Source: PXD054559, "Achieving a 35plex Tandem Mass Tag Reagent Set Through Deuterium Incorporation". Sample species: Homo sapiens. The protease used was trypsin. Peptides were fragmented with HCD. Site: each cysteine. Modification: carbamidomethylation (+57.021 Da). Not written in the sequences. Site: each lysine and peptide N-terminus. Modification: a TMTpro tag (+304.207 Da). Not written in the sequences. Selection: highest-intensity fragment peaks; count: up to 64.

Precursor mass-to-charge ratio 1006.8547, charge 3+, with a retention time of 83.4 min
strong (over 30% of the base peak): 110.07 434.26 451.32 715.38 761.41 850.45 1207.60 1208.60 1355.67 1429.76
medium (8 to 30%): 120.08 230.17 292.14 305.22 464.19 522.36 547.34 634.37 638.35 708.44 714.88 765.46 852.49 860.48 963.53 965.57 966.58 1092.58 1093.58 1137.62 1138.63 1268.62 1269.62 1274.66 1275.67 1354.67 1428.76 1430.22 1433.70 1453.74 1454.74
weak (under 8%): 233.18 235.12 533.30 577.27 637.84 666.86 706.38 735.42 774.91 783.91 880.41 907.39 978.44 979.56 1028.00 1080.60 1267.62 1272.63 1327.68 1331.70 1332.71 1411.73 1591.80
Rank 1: ELSTDIEDFVHPGHGDLSGWAK (very strong, 99%)
Mods: only the fixed ones
Molecular formula: C123[13C]14H206N30[15N]4O42
Calculated monoisotopic mass: 3017.5380 Da
Precursor error: +1.4 ppm
Intensity explained: 67%
Backbone bonds with an ion: 21 of 21
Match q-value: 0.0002
Taxon: Homo sapiens
Observed mass: 3017.542 Da
Labelled peaks: 110.07 [immonium H], 120.08 [immonium F], 235.12 [int. HP], 292.14 [int. HPG], 305.22 [intact tag], 434.26 [b1], 451.32 [y1], 464.19 [int. PGHGD], 522.36 [y2], 547.34 [b2], 577.27 [int. PGHGDL], 634.37 [b3], 637.84 [y9++], 708.44 [y3], 714.88 [y11++], 735.42 [b4], 765.46 [y4], 850.45 [b5], 852.49 [y5], 963.53 [b6], 965.57 [y6], 966.58 [y6 isotope], 1080.60 [y7], 1092.58 [b7], 1093.58 [b7 isotope], 1137.62 [y8], 1138.63 [y8 isotope], 1207.60 [b8], 1208.60 [b8 isotope], 1331.70 [y10], 1332.71 [y10 isotope], 1354.67 [b9], 1411.73 [y11-NH3], 1428.76 [y11], 1429.76 [y11 isotope], 1453.74 [b10]